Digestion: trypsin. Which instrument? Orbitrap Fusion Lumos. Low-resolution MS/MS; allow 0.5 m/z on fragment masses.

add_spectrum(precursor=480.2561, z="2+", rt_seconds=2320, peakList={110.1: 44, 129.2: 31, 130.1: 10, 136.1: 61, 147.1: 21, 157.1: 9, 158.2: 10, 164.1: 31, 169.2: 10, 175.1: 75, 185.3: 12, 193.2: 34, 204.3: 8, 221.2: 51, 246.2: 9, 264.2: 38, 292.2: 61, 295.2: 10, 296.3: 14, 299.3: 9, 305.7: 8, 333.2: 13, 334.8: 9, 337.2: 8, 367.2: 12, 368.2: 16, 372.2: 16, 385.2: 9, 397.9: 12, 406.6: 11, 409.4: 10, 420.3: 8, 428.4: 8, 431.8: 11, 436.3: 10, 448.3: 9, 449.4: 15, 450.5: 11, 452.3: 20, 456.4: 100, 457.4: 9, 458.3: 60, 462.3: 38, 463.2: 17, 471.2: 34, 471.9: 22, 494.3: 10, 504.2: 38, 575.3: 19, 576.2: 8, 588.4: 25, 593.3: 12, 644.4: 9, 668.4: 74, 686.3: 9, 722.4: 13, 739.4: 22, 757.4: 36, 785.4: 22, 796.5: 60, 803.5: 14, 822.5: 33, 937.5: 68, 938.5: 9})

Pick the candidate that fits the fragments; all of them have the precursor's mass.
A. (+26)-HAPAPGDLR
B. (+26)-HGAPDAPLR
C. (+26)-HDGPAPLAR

Which one? B, (+26)-HGAPDAPLR. Looking at matched b and y ions, we get 4 for A, 13 for B and 8 for C.

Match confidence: fairly high
Identified fragments: 456.4 -> y(4); 175.1 -> y(1); 668.4 -> y(6); 136.1 -> a(1); 292.2 -> b(3); 796.5 -> y(8); 221.2 -> b(2); 110.1 -> Imm-H; 504.2 -> b(5); 264.2 -> a(3); 193.2 -> a(2); 471.2 -> p-H2O++; 164.1 -> b(1); 739.4 -> y(7); 785.4 -> b(8); 575.3 -> b(6); 368.2 -> y(3)-NH3; 722.4 -> y(7)-NH3; 367.2 -> y(3)-H2O; 385.2 -> y(3); 644.4 -> a(7); 157.1 -> y(1)-H2O; 457.4 -> y(4) M+1; 334.8 -> y(6)++; 576.2 -> b(6) M+1